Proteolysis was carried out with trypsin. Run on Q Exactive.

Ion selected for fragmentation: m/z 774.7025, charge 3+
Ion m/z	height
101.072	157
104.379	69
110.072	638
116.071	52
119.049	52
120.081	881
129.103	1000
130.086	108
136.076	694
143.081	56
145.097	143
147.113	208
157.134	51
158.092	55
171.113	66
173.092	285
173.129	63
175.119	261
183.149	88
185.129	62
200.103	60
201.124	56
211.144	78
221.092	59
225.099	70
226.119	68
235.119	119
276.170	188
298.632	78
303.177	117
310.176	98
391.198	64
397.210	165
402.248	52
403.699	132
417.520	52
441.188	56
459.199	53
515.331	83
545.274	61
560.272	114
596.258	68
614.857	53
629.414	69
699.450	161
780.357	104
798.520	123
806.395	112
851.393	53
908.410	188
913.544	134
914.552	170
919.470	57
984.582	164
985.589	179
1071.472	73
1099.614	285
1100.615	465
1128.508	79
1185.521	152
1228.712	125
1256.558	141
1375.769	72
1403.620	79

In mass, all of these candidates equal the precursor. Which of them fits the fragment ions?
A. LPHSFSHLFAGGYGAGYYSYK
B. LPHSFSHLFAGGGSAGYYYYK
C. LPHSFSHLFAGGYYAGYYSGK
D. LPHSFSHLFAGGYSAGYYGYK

A - LPHSFSHLFAGGYGAGYYSYK.

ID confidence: 99%
Fragment assignments: y1 +K at 147.11 | y2 +Y at 310.18 | y3 +S at 397.21 | y4 +Y at 560.27 | y6 +GY at 780.36 | y7 +A at 851.39 | y8 +G at 908.41 | y9 +Y at 1071.47 | y10 +G at 1128.51 | y11 +G at 1185.52 | y12 +A at 1256.56 | y13 +F at 1403.62 | b2 +LP at 211.14 | b7 at 806.40 | b7^2 at 403.70 | b8 +L at 919.47 | y1-18 at 129.10 | y1-17 at 130.09 | a2 at 183.15 | int(GY) at 221.09 | int(HS) at 225.10 | int(PH) at 235.12 | int(HSFS) at 459.20 | imm. H at 110.07 | imm. F at 120.08 | imm. Y at 136.08